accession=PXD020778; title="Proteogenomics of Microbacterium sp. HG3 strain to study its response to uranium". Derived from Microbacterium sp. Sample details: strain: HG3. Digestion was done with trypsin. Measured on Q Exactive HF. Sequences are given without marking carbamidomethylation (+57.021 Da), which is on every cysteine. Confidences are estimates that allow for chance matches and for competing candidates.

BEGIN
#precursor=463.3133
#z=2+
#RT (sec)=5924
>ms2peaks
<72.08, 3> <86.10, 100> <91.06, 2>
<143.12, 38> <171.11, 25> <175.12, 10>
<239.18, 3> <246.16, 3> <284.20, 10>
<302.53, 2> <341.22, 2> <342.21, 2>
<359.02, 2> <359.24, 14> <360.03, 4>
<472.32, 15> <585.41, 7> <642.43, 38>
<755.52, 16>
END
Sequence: GLLGLLLAR
Confidence in the match: 0.99
Mods: none
Elemental formula: C43H80N12O10
Calculated monoisotopic mass: 924.6120 Da
Share of listed intensity explained: 95%
Cleavages seen: 7 of 8
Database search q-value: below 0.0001
Precursor neutral mass: 924.612 Da
Stretches of unproven order: G1-L2
Fragment annotation: [(86.10, "immonium L/I"), (642.43, "y6"), (143.12, "a2"), (171.11, "b2"), (755.52, "y7"), (472.32, "y4"), (359.24, "y3"), (284.20, "b3"), (175.12, "y1"), (585.41, "y5"), (246.16, "y2"), (341.22, "b4"), (342.21, "y3-NH3")]